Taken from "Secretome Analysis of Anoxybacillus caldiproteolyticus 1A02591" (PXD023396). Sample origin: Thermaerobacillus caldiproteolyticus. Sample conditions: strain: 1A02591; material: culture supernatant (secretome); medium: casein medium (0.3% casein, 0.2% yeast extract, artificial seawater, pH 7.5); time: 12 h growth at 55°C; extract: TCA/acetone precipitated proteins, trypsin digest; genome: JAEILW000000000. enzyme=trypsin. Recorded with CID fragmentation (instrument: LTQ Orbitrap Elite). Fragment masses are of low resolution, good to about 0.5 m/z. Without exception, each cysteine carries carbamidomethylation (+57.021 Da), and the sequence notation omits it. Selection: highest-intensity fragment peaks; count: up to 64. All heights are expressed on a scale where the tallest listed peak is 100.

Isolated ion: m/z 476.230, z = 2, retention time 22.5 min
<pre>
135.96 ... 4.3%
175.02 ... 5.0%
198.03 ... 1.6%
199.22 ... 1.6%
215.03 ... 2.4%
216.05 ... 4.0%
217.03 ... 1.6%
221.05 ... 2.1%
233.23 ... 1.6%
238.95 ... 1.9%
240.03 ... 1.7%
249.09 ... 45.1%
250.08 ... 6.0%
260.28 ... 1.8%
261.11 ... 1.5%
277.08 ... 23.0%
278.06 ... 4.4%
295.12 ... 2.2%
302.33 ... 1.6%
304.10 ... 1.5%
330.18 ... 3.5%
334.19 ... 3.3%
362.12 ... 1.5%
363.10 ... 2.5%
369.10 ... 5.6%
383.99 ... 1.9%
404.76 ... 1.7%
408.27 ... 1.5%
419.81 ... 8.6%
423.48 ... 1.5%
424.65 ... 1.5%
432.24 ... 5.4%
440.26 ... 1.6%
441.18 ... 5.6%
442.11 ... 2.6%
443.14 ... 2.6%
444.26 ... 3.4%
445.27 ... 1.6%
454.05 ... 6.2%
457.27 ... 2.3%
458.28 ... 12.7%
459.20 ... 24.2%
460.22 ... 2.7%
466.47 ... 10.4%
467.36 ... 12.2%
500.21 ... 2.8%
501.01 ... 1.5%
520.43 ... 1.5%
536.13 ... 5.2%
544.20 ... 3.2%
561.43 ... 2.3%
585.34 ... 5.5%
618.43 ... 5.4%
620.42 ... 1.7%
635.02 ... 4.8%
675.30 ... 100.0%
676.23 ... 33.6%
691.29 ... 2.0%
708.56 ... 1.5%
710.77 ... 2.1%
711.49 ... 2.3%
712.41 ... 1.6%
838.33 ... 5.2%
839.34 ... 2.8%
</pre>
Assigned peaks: 175.02 y1 | 249.09 a2 | 277.08 b2 | 334.19 b3 | 419.81 y7++ | 432.24 y3 | 467.36 precursor-H2O++ | 544.20 y4-NH3 | 675.30 y6 | 676.23 y6 M+1 | 838.33 y7 | 839.34 y7 M+1
ID: LYGGEQER
Confidence: secure
Chemical formula: C40H62N12O15 | Explained intensity: 58% | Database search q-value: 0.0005 | Species: Thermaerobacillus caldiproteolyticus